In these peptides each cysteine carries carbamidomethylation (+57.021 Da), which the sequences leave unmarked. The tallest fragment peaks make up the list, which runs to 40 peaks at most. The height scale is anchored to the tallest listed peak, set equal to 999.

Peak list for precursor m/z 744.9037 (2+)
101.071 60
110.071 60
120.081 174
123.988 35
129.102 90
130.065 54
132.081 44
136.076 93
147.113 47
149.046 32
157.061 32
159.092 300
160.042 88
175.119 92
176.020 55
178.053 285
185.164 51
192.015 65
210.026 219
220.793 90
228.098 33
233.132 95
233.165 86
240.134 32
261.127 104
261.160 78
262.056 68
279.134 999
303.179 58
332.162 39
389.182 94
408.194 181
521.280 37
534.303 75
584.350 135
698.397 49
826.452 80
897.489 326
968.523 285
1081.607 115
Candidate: FLM[Oxidation]LAAQNPALQR
How sure: 99%
Chemical formula: C66H109N19O18S
Order taken from the database: F1-L2, P9-L11
Matched peaks: Q immonium (101.07), F immonium (120.08), y1 (175.12), a2 (233.17), b2 (261.16), y2 (303.18), int M[Oxidation]LA (332.16), b3 (408.19), b4 (521.28), y5 (584.35), y6 (698.40), y7 (826.45), y8 (897.49), y9 (968.52), y10 (1081.61)

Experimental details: The peptides result from digestion with trypsin. Spectra from Orbitrap Fusion. Multiply charged fragments may be listed at their singly charged m/z, since the data were charge-deconvoluted.